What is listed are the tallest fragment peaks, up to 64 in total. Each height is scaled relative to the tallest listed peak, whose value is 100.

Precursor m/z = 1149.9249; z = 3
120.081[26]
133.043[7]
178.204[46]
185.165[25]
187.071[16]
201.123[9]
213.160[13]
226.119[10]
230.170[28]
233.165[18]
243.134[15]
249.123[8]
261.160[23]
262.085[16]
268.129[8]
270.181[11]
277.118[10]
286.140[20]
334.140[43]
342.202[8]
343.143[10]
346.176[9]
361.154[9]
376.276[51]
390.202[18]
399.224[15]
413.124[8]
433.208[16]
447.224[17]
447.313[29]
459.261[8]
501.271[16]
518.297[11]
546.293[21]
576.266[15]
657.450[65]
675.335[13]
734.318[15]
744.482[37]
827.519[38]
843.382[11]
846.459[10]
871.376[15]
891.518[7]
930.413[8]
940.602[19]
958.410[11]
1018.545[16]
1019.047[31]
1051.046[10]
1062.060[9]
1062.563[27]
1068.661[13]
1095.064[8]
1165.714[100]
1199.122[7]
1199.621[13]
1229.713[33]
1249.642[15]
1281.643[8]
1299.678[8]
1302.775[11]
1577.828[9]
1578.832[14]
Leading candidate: LVGEFLEVTC(cam)ISPTFIC(cam)DHPQIM(ox)SPLAK(tmt) (0.90)
Chemical formula: C152[13C]4H248N35[15N]O45S3 | Mass error: +1.1 ppm | Explained intensity: 65% | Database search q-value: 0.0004 | Species: Mus musculus | Precursor neutral mass: 3446.753 Da | Residues whose order the peaks leave open: L1-V2, L6-H19, P20-I22, P25-L26
Marked peaks:
m/z 120.08: Imm-F
m/z 133.04: Imm-C(cam)
m/z 185.17: a2
m/z 213.16: b2
m/z 230.17: tag ion
m/z 268.13: internal VGE-H2O
m/z 270.18: b3
m/z 286.14: internal VGE
m/z 334.14: internal GEF
m/z 342.20: internal LEV
m/z 343.14: internal VTC(cam)-H2O
m/z 346.18: internal PTF
m/z 361.15: internal VTC(cam)
m/z 376.28: y1
m/z 390.20: internal EFL
m/z 399.22: b4
m/z 413.12: internal C(cam)DH
m/z 433.21: internal VGEF
m/z 447.22: internal GEFL
m/z 447.31: y2
m/z 459.26: internal PTFI
m/z 518.30: a5
m/z 546.29: b5
m/z 657.45: y4
m/z 734.32: internal PTFIC(cam)D
m/z 744.48: y5
m/z 827.52: y6-CH4SO
m/z 891.52: y6
m/z 940.60: y7-CH4SO
m/z 1068.66: y8-CH4SO
m/z 1165.71: y9-CH4SO
m/z 1229.71: y9
m/z 1302.78: y10-CH4SO
m/z 1577.83: y12-CH4SO
m/z 1578.83: y12-CH4SO 13C

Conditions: In terms of species, the sample is from Mus musculus. Recorded for this sample: run type: fraction series; material: liver; genotype: Hlcs floxed; time: 24 h fasted; tmt mix: eGFP-injected control and iCre-injected Hlcs liver knockout; fraction: 9. Proteins were cut into peptides with trypsin. The instrument was Orbitrap Fusion Lumos, and the fragmentation method was HCD.